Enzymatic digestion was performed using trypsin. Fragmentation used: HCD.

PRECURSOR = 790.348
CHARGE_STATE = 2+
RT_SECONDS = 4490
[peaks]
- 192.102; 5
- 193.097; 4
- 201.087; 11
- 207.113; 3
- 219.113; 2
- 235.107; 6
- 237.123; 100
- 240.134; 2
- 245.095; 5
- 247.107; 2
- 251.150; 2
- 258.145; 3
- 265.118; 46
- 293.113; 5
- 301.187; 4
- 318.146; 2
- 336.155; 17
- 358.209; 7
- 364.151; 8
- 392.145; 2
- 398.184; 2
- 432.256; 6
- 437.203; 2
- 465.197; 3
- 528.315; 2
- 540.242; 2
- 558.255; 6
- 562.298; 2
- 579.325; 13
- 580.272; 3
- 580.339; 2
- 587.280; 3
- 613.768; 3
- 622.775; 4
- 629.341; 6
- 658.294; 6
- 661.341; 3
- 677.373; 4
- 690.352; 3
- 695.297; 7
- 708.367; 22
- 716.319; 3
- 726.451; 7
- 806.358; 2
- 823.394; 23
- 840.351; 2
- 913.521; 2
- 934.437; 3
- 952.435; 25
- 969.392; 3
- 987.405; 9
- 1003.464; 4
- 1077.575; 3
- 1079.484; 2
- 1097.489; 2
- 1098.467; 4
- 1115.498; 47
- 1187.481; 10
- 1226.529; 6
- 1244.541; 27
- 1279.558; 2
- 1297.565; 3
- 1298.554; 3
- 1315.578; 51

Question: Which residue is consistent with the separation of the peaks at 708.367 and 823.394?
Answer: Delta = 115.027; match: aspartate (D) (residue mass 115.027).

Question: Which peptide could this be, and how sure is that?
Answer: {"TYAEYEDEFREK": "99%"}

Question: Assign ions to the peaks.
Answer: 201.087 (int AE); 207.113 (int YA-CO); 235.107 (int YA); 237.123 (a2); 247.107 (b2-H2O); 258.145 (y2-H2O); 265.118 (b2); 293.113 (int EY); 318.146 (b3-H2O); 336.155 (b3); 364.151 (int YAE); 392.145 (int DEF); 432.256 (y3); 437.203 (a4); 465.197 (b4); 558.255 (y8^2); 562.298 (y4-NH3); 579.325 (y4); 613.768 (y9-H2O^2); 622.775 (y9^2); 658.294 (y10^2); 690.352 (y5-H2O); 708.367 (y5); 823.394 (y6); 952.435 (y7); 1097.489 (y8-H2O); 1098.467 (y8-NH3); 1115.498 (y8); 1226.529 (y9-H2O); 1244.541 (y9); 1297.565 (y10-H2O); 1298.554 (y10-NH3); 1315.578 (y10)